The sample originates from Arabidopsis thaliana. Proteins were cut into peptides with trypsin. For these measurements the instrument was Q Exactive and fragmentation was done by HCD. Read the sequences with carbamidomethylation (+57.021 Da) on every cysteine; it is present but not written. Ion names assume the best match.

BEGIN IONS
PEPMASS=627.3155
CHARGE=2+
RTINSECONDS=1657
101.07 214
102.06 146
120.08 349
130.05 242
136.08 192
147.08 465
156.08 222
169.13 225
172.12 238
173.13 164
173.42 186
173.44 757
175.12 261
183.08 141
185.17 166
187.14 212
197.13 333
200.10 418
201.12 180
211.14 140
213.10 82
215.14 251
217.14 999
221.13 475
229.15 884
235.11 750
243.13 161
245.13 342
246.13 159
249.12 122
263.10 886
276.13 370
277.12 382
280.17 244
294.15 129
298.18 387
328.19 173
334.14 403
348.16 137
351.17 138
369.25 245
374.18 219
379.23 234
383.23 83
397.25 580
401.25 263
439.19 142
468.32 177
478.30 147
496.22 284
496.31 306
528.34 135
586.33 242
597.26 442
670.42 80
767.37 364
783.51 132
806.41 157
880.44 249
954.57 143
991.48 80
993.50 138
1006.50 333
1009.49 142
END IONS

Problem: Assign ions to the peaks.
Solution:
* 102.06 = E immonium
* 156.08 = y1
* 213.10 = y2
* 217.14 = a2
* 245.13 = b2
* 374.18 = b3
* 439.19 = y4
* 496.22 = y5
* 597.26 = y6
* 767.37 = y8
* 880.44 = y9
* 991.48 = y10-H2O
* 1009.49 = y10

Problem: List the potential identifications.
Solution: MIELGITGPEGH
Certainty: 0.99